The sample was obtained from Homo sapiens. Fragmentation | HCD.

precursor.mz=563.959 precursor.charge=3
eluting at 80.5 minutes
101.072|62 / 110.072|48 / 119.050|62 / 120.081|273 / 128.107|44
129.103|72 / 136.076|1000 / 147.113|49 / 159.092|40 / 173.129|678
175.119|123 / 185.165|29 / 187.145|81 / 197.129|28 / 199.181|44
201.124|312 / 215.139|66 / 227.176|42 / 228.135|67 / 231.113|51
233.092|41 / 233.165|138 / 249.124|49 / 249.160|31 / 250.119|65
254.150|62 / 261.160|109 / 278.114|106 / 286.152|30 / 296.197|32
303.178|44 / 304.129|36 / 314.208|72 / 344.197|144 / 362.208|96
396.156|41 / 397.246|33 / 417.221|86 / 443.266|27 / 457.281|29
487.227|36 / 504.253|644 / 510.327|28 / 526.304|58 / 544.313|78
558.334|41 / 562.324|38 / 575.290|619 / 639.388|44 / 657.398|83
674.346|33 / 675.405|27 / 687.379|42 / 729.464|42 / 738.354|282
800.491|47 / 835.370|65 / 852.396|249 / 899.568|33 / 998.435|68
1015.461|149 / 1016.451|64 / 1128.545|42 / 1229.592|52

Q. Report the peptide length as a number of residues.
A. 14 amino acid residues.

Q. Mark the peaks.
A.
y1 +R: 175.119
y2 +Q: 303.178
y3 +N: 417.221
y4 +S: 504.253
y5 +A: 575.290
y6 +Y: 738.354
y7 +N: 852.396
y8 +Y: 1015.461
y9 +L: 1128.545
y10 +T: 1229.592
b2 +TV: 201.124
b3 +I: 314.208
b5 +FT: 562.324
b6 +L: 675.405
y2-NH3: 286.152
y4-NH3: 487.227
y7-NH3: 835.370
y8-NH3: 998.435
b3-H2O: 296.197
b4-H2O: 443.266
b5-H2O: 544.313
b6-H2O: 657.398
a2: 173.129
int(TL-CO): 187.145
int(TL-H2O): 197.129
int(TL): 215.139
int(FT-H2O): 231.113
int(IF-CO): 233.165
int(FT): 249.124
int(YN-CO): 250.119
int(IF): 261.160
int(YN): 278.114
int(IFT-H2O): 344.197
int(IFT): 362.208
Imm-Q: 101.072
Imm-F: 120.081
Imm-Y: 136.076

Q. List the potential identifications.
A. TVIFTLYNYASNQR (0.99)